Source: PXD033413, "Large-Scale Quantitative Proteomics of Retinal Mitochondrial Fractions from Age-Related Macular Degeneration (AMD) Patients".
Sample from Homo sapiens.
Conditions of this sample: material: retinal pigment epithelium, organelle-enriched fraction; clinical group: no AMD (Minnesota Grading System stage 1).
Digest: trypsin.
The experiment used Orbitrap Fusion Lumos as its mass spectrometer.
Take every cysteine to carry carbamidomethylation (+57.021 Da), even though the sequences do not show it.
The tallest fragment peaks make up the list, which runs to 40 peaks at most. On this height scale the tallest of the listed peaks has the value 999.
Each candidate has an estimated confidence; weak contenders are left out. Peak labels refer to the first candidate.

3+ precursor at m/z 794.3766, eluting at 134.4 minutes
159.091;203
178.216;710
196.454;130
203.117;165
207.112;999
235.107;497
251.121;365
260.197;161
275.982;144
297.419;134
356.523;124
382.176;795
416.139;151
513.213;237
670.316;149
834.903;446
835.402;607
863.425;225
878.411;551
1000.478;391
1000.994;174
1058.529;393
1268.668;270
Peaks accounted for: [(260.197, "y2 +LK"), (863.425, "y6"), (1000.478, "y7 +H"), (834.903, "y13^2"), (878.411, "y14^2 +S"), (235.107, "b2 +SF"), (382.176, "b3 +F"), (513.213, "b4 +M"), (207.112, "a2"), (159.091, "W immonium"), (835.402, "y13^2+i")]
Sequence: SFFMISPTDQQVHCWAWLK (0.90)
Molecular formula: C111H157N27O28S2 | Theoretical neutral mass: 2380.1133 Da | Error: -2.2 ppm | Share of listed intensity explained: 64% | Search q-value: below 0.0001 | Residues whose order the peaks leave open: S1-F2, P7-V12, C14-W17, L18-K19